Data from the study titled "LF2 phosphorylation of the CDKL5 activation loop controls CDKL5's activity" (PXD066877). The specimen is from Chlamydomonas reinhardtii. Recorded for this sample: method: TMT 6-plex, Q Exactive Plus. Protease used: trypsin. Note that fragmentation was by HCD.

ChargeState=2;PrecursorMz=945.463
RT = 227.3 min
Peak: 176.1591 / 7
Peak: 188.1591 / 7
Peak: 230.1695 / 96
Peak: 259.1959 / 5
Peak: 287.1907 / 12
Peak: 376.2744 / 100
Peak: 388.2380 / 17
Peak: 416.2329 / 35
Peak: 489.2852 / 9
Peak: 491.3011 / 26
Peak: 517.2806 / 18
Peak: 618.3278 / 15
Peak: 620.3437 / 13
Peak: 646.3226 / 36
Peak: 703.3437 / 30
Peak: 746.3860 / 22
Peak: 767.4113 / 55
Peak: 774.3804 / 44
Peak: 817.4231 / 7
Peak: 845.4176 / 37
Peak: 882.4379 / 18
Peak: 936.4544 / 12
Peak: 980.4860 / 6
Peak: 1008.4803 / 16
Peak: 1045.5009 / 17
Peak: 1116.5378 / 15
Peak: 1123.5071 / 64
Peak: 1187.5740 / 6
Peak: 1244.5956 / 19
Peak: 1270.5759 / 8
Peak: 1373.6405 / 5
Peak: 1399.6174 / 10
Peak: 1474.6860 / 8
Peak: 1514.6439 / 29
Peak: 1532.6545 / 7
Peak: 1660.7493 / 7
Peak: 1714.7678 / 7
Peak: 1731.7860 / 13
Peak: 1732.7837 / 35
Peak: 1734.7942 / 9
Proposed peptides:
- (tmt)-GETEGAAYDFEDK(tmt) - 99%
PTMs: a TMT 6/10/11-plex tag on the N-terminus and a TMT 6/10/11-plex tag on K13
Theoretical neutral mass: 1888.9096 Da
Explained intensity: 90%
Bonds covered: 12 of 12
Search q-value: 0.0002
Precursor neutral mass: 1888.911 Da
Order not shown by the fragments: none
Peak labels: 230.1695 -> whole tag, 259.1959 -> a(1), 287.1907 -> b(1), 376.2744 -> y(1), 388.2380 -> a(2), 416.2329 -> b(2), 489.2852 -> a(3), 491.3011 -> y(2), 517.2806 -> b(3), 618.3278 -> a(4), 620.3437 -> y(3), 646.3226 -> b(4), 703.3437 -> b(5), 746.3860 -> a(6), 767.4113 -> y(4), 774.3804 -> b(6), 817.4231 -> a(7), 845.4176 -> b(7), 882.4379 -> y(5), 936.4544 -> p-H2O++, 980.4860 -> a(8), 1008.4803 -> b(8), 1045.5009 -> y(6), 1116.5378 -> y(7), 1123.5071 -> b(9), 1187.5740 -> y(8), 1244.5956 -> y(9), 1270.5759 -> b(10), 1373.6405 -> y(10), 1399.6174 -> b(11), 1474.6860 -> y(11), 1514.6439 -> b(12)